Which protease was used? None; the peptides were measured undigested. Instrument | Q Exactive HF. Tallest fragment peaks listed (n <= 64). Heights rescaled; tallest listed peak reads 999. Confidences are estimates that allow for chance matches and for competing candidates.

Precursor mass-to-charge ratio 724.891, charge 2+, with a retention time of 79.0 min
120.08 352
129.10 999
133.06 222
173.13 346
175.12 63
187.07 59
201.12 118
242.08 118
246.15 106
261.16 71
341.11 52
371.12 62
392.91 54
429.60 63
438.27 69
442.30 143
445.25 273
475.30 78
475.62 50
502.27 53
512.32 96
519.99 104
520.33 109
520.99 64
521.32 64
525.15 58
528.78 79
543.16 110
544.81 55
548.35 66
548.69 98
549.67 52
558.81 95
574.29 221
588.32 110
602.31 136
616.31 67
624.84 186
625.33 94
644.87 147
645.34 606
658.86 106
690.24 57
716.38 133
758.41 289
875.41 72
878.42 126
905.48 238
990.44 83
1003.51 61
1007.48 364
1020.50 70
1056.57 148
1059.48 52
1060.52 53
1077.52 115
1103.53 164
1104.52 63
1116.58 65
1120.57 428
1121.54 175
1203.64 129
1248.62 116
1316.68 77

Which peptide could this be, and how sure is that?
SLKIEERAEFLN
Chance of being right: 0.99
Next best: none

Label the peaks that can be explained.
* 1120.57 = y9
* 1007.48 = y8
* 120.08 = imm. F
* 173.13 = a2
* 133.06 = y1
* 624.84 = y10++
* 1103.53 = y9-NH3
* 1056.57 = b9
* 442.30 = b4
* 602.31 = b10++
* 716.38 = p-NH3++
* 1203.64 = b10
* 878.42 = y7
* 201.12 = b2
* 246.15 = y2
* 658.86 = b11++
* 990.44 = y8-NH3
* 528.78 = b9++
* 616.31 = y10-NH3++

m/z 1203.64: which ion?
m/z 1203.64 is b10: the first 10 residues (SLKIEERAEF), charge 1+.

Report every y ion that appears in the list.
y1, y2, y7, y8, y9 and y10.

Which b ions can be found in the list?
b2, b4, b9, b10 and b11.

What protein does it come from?
Caldesmon (CALD1, Q05682), residues 643 to 654.